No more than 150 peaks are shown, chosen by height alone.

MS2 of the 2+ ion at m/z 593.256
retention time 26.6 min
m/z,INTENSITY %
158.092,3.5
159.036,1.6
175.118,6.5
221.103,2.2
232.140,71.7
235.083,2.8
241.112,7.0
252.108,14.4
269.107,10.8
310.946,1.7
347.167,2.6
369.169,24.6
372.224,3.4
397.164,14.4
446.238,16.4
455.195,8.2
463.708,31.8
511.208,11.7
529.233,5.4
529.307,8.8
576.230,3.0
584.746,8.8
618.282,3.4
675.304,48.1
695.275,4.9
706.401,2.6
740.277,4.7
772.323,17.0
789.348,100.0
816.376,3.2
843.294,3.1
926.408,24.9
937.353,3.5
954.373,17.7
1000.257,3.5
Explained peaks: y1+ 175.118; y2+ 232.140; y3+ 347.167; y4+ 446.238; y6+ 618.282; y7+ 675.304; y8+ 789.348; y9+ 926.408; y9++ 463.708; y10++ 529.233; b4+ 397.164; b5+ 511.208; b8+ 740.277; b10+ 954.373; y1-NH3+ 158.092; y8-NH3+ 772.323; y9-NH3++ 455.195; b10-NH3+ 937.353; a4+ 369.169; parent-NH3++ 584.746; internal-MH-CO 241.112; internal-HN 252.108; internal-MH 269.107
Candidates, best first:
  GAMHNGGDVDGR: 99%
Formula: C45H72N18O18S
Monoisotopic mass: 1184.4993 Da
Matched intensity: 92%
Bond coverage: 9 of 11
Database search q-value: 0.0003
Neutral mass: 1184.497 Da
Order taken from the database: G1-A2, G7-D8

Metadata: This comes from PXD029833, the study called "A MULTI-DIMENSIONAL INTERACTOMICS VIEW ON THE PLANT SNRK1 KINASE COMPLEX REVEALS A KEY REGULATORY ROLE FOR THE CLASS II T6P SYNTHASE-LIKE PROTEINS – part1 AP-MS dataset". organism=Arabidopsis thaliana. Proteins were digested with trypsin.